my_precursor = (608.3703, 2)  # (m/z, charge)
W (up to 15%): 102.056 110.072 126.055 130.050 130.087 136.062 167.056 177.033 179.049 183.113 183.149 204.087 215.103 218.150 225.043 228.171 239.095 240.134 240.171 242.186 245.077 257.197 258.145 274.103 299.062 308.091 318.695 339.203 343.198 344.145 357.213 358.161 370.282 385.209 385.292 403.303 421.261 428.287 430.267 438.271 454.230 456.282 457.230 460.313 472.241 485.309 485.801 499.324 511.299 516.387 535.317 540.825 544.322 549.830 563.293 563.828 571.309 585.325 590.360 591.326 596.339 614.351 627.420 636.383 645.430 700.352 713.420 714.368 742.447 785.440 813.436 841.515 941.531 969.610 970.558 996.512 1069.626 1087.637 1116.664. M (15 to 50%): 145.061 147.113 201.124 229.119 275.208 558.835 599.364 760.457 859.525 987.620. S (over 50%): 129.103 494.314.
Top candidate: VEKVDELKKK
Estimated probability: 0.99
Theoretical neutral mass: 1214.7234 Da
Precursor error: +2.1 ppm
Cleavages seen: 9 of 9
Residues the ladder does not order: none
Fragment assignments:
mz,ion
102.056,imm E
129.103,y1-H2O
130.087,y1-NH3
147.113,y1
201.124,a2
215.103,int. VD
228.171,int. KV
229.119,b2
240.134,int. EK-H2O
242.186,int. LK
245.077,int. DE
257.197,y2-H2O
258.145,int. EK
275.208,y2
339.203,b3-H2O
343.198,int. KVD
344.145,int. VDE
357.213,b3
358.161,int. DEL
370.282,int. LKK
385.292,y3-H2O
403.303,y3
421.261,y7-H2O++
428.287,a4
430.267,y7++
438.271,b4-H2O
456.282,b4
457.230,int. VDEL
472.241,int. EKVD
485.309,y8-H2O++
485.801,y8-NH3++
494.314,y8++
499.324,int. ELKK
516.387,y4
535.317,b9++
549.830,y9-H2O++
558.835,y9++
571.309,b5
599.364,prec-H2O++
627.420,y5-H2O
645.430,y5
700.352,b6
742.447,y6-H2O
760.457,y6
785.440,a7
813.436,b7
841.515,y7-H2O
859.525,y7
941.531,b8
969.610,y8-H2O
987.620,y8
1069.626,b9
1116.664,y9

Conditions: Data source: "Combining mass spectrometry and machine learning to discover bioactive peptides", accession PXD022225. This sample is of Mus musculus origin. Digestion protocol: none (no protease). Dissociation method: HCD.